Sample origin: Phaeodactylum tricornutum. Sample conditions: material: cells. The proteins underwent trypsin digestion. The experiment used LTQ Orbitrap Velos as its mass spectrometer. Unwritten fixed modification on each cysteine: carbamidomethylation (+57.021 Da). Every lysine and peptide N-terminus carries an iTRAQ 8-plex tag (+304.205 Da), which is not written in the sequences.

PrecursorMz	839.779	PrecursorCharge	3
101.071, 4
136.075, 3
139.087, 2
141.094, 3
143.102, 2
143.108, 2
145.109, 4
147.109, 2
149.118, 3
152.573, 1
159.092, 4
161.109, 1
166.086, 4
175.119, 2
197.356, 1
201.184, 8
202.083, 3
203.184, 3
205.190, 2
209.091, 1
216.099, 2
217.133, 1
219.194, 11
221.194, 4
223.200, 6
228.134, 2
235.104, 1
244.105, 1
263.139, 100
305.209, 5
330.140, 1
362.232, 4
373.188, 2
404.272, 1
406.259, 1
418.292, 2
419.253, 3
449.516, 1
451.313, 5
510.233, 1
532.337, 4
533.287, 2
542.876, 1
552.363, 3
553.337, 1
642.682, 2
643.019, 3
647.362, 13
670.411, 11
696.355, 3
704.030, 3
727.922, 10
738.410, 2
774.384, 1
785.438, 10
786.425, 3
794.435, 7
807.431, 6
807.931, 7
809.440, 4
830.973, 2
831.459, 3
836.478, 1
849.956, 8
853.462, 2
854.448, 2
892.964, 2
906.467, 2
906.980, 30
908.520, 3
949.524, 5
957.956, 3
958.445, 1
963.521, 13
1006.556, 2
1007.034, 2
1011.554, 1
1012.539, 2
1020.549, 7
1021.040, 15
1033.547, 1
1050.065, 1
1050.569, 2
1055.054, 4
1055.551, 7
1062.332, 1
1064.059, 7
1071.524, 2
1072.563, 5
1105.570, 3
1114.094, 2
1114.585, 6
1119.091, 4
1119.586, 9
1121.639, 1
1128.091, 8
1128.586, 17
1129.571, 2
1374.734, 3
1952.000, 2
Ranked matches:
* GGLDFLKDDENINSQPF [99%]
Molecular formula: C98[13C]14H173N27[15N]2O36; Monoisotopic mass: 2516.3008 Da; Share of listed intensity explained: 60%; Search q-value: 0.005; From protein: Ribulose bisphosphate carboxylase large chain (rbcL, Q9TK52); Protein positions: 199-215; Measured neutral mass: 2516.315 Da; Termini: one end was not made by the enzyme; Residues whose order the peaks leave open: L6-K7
Peak labels: 101.07 -> immonium Q | 166.09 -> y1 | 202.08 -> NS internal | 216.10 -> SQ internal | 228.13 -> NI internal | 263.14 -> y2 | 305.21 -> tag ion | 330.14 -> NSQ internal | 362.23 -> b1 | 373.19 -> y3-H2O | 419.25 -> b2 | 532.34 -> b3 | 647.36 -> b4 | 670.41 -> b7^2 | 727.92 -> b8^2 | 785.44 -> b9^2 | 794.44 -> b5 | 849.96 -> b10^2 | 906.98 -> b11^2 | 963.52 -> b12^2 | 1011.55 -> b13-H2O^2 | 1020.55 -> b13^2 | 1055.05 -> b14-H2O^2 | 1055.55 -> b14-NH3^2 | 1064.06 -> b14^2 | 1119.09 -> b15-H2O^2 | 1119.59 -> b15-NH3^2 | 1128.09 -> b15^2 | 1128.59 -> b15^2+i